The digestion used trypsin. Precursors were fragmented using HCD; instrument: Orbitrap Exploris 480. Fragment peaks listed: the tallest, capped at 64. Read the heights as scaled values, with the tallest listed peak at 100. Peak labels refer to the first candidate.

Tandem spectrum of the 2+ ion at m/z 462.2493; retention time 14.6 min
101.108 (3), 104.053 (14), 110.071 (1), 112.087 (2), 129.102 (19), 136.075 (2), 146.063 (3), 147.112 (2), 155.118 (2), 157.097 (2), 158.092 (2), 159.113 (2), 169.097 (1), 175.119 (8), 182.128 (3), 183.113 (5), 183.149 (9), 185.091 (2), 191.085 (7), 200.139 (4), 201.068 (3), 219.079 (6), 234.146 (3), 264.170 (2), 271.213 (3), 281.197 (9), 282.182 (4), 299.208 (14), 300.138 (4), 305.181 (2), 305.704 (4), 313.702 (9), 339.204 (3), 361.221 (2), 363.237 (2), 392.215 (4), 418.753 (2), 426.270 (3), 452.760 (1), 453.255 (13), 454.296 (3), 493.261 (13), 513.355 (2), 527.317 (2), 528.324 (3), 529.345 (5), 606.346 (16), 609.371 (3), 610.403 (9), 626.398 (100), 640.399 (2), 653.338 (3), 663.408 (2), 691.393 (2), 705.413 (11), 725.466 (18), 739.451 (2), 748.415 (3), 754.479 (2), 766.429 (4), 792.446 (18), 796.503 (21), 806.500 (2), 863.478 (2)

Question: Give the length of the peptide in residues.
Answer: 9 residues.

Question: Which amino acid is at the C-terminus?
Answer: K = lysine.

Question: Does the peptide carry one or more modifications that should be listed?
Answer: No modification to report.

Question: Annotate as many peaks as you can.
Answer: 147.112 y1 +K | 234.146 y2 +S | 305.181 y3 +A | 392.215 y4 +S | 493.261 y5 +T | 606.346 y6 +L | 705.413 y7 +V | 792.446 y8 +S | 219.079 b2 +MS | 129.102 y1-18 | 201.068 b2-18 | 300.138 b3-18 | 191.085 a2 | 101.108 Imm-K | 104.053 Imm-M

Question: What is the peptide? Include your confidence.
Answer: MSVLTSASK
Match probability: 99%
Probably co-isolated: KAVPGIAIR, charge 2, m/z 462.80; its peaks: 175.119 y1 | 200.139 b2 | 299.208 b3 | 529.345 y5 | 626.398 y6 | 725.466 y7 | 796.503 y8